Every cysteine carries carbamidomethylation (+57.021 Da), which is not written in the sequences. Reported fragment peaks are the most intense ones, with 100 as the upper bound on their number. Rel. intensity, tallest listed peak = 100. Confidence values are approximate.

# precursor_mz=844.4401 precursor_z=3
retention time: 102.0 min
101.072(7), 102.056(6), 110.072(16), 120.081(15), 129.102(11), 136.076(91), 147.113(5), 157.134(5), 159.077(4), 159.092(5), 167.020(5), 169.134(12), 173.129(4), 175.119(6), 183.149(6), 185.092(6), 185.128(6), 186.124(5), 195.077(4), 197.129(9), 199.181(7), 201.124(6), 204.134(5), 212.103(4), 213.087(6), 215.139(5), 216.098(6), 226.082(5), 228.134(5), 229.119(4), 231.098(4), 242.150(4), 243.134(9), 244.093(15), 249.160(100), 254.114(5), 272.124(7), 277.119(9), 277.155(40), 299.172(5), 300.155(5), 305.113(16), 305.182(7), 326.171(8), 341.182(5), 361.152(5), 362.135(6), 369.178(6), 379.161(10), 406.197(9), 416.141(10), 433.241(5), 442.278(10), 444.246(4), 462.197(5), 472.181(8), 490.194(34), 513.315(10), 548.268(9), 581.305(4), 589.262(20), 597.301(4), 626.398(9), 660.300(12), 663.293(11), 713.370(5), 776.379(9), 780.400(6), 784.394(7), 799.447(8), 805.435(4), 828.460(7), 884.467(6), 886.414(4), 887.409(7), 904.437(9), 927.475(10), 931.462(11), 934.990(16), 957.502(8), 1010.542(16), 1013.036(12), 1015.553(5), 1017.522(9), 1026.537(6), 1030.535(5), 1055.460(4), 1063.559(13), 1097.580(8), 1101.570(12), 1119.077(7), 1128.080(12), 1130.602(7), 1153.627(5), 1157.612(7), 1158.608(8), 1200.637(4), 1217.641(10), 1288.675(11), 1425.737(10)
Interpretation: YLETGVTGTALHASLIQIDDQTGK
How sure: confident, 99%
PTMs: none; Molecular formula: C110H179N29O39; Theoretical neutral mass: 2530.2915 Da; Precursor mass error: +2.8 ppm; Explained intensity: 55%; Bond coverage: 19 of 23; Protein: Retrotransposon-like protein 1 (RTL1, A6NKG5); Protein positions: 876-899; Order not fixed by the main ion series: Y1-L2, G5-V6, G8-T9, A10-L11
Fragment assignments: [(101.07, "Q immonium"), (102.06, "E immonium"), (110.07, "H immonium"), (129.10, "y1-H2O"), (136.08, "Y immonium"), (147.11, "y1"), (157.13, "int AL-CO"), (159.08, "int TG"), (173.13, "int VT-CO"), (185.13, "int AL"), (186.12, "y2-H2O"), (201.12, "int VT"), (204.13, "y2"), (213.09, "int ET-H2O"), (215.14, "int LE-CO"), (216.10, "int DQ-CO"), (229.12, "int ID"), (231.10, "int ET"), (242.15, "int IQ"), (243.13, "int LE"), (244.09, "int DQ"), (249.16, "a2"), (277.16, "b2"), (305.18, "y3"), (406.20, "b3"), (433.24, "y4"), (548.27, "y5"), (663.29, "y6"), (713.37, "y13++"), (776.38, "y7"), (805.44, "y15++"), (884.47, "y17++"), (887.41, "y8-NH3"), (904.44, "y8"), (934.99, "y18++"), (1013.04, "y20++"), (1017.52, "y9"), (1063.56, "y21++"), (1119.08, "y22-H2O++"), (1128.08, "y22++"), (1130.60, "y10"), (1217.64, "y11"), (1288.68, "y12"), (1425.74, "y13")]

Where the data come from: Material from Homo sapiens was analysed. The study follows nerve growth factor (NGF)-induced TrkA signaling over time in human neuroblastoma SH-SY5Y cells with tetracycline-inducible TrkA expression. Triple SILAC-labelled cells were stimulated with NGF for different times and analysed at the phosphoproteome, interactome and proteome level, in biological replicates. Each run mixes three time points, one per SILAC label. Recorded for this sample: strain: SH-SY5Y; material: cells; genotype: tetracycline-inducible TrkA expression, induced; treatment: NGF, unstimulated control (SILAC mix); method: Q Exactive, triple SILAC labelling; extract: whole proteome, fractionated; silac time points: 0, 24, 48 h; fraction: F2. Fragmentation: HCD.